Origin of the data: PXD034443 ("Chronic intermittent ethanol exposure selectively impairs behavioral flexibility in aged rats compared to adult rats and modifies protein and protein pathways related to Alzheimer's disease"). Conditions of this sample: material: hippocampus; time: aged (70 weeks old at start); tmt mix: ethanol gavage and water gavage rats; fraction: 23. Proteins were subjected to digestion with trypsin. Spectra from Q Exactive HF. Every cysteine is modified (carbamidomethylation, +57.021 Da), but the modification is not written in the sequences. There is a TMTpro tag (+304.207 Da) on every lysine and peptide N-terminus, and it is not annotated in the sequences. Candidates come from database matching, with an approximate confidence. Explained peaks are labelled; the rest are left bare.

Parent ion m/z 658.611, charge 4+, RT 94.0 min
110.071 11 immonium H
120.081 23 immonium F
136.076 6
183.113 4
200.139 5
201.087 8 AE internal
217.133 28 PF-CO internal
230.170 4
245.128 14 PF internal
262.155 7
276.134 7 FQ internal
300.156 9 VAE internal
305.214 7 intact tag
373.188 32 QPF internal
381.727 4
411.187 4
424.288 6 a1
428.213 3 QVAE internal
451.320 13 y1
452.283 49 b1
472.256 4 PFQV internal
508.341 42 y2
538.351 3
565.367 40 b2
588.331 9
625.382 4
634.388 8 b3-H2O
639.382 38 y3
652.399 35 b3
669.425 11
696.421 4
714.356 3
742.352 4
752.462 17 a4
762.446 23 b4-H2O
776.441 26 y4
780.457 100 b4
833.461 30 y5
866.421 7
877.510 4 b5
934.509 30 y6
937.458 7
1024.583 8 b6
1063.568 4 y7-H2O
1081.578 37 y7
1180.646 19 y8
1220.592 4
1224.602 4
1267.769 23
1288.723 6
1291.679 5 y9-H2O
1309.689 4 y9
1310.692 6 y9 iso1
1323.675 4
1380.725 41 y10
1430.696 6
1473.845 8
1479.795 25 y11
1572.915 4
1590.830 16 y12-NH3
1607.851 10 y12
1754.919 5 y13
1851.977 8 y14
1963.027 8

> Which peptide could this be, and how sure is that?
1) FLSQPFQVAEVFTGHMGK, probability 99%

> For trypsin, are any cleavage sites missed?
No, none.

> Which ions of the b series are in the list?
b1, b2, b3, b4, b5 and b6.

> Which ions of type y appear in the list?
y1, y2, y3, y4, y5, y6, y7, y8, y9, y10, y11, y12, y13 and y14.

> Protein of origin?
ATP synthase F(1) complex catalytic subunit beta, mitochondrial (Atp5f1b, P10719), residues 463 to 480; the same sequence is also encoded elsewhere (other genes: 1).